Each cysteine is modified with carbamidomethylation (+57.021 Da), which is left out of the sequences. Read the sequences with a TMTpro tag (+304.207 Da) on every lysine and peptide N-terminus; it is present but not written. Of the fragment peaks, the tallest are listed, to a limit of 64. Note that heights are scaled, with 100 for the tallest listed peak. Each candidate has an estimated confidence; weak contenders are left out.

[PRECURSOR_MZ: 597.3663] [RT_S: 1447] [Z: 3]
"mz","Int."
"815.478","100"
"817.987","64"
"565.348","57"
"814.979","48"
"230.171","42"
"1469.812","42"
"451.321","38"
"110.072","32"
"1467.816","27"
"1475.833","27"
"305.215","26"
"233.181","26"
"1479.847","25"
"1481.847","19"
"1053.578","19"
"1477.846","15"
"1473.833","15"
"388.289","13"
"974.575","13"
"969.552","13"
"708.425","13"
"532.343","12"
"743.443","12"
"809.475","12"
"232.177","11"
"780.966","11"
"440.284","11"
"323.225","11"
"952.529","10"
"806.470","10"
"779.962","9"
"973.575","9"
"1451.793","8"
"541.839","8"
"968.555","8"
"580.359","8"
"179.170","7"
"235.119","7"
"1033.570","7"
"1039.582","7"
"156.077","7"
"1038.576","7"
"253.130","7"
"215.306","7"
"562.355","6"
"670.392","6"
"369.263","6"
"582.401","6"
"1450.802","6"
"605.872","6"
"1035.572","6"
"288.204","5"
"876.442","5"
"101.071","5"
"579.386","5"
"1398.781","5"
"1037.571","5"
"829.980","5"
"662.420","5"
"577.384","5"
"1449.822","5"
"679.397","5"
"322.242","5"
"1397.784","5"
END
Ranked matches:
- KTE[+14.0157]TQEK (0.40)
- something else (0.60)
Precursor neutral mass: 1789.077 Da
Matched peaks:
451.321  y1
580.359  y2
708.425  y3
809.475  y4
952.529  y5
1053.578  y6
369.263  b1²⁺
541.839  b4²⁺
605.872  b5²⁺
670.392  b6²⁺
562.355  y2-H2O
1035.572  y6-H2O
101.071  Q immonium
305.215  cleaved tag

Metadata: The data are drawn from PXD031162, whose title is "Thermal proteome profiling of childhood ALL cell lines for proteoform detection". Derived from Homo sapiens. Experimental condition: material: cells; health: childhood B cell precursor acute lymphoblastic leukemia; extract: soluble protein after heat treatment; fraction: 55. Protease: trypsin. Acquisition: HCD on Q Exactive HF.